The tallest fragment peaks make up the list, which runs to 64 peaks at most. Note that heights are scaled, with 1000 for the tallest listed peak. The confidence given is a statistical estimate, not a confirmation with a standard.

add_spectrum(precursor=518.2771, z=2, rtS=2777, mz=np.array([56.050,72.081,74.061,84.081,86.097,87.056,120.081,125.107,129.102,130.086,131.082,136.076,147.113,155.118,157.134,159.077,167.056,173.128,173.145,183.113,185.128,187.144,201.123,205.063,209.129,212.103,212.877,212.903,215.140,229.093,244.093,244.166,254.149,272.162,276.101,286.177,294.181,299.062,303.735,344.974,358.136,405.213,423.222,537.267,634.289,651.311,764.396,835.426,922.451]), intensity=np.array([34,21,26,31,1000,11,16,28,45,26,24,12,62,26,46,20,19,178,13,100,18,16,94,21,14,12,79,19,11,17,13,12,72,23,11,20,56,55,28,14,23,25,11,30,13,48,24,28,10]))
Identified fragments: y1 147.113; y2 244.166; y7 835.426; y8 922.451; b2 201.123; y1-H2O 129.102; y1-NH3 130.086; b2-H2O 183.113; a2 173.128; Imm-K-NH3 84.081; Imm-L/I 86.097; Imm-N 87.056; Imm-Y 136.076
Peptide: LSKYANDPK (90%)
Elemental formula: C46H74N12O15 | Error: -0.0 ppm | Explained intensity: 63% | Protein: Glycosyltransferase involved in cell wall bisynthesis (RfaB) (R53137_KAKDMLNK_01352, A0ABM9MZX9) | Location: 159-167 | Measured neutral mass: 1034.540 Da | Stretches of unproven order: K3-D7

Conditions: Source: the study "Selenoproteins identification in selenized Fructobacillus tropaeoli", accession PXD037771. Source organism: Fructobacillus tropaeoli. Sample conditions: strain: CRL 2034; material: cell-free extract; medium: MRSf; time: 24 h growth; extract: size-exclusion chromatography selenium peak fraction, trypsin digest. The enzyme used for digestion was trypsin. Mass spectrometer: Q Exactive HF. Fragmentation method: HCD.